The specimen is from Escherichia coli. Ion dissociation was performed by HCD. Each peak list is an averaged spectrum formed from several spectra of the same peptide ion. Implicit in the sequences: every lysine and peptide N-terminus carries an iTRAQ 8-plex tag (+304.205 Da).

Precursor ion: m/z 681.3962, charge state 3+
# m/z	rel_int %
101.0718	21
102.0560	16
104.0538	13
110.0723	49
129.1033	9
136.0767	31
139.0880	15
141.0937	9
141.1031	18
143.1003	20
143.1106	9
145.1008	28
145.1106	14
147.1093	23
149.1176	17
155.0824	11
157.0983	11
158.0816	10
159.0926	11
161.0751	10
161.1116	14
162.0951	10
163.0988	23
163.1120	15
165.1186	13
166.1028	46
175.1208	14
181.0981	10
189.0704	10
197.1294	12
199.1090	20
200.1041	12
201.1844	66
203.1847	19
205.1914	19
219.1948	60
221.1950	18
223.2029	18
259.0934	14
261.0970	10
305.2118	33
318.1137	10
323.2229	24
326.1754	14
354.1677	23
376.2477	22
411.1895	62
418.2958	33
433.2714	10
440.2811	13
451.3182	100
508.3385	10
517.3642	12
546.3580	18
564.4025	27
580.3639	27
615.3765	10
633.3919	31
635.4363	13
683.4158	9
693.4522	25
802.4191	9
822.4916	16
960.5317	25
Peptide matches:
- AGLSPTEFTAQALK (confidence 99%)
Modifications: only the fixed ones
Chemical formula: C78[13C]14H152N22[15N]2O27
Explained intensity: 24%
Interpreted peaks: 451.3182 y1, 305.2118 intact tag, 633.3919 b4, 564.4025 y2, 960.5317 b7, 376.2477 b1, 101.0718 Q immonium, 546.3580 b3, 102.0560 E immonium, 635.4363 y3, 433.2714 b2, 615.3765 b4-H2O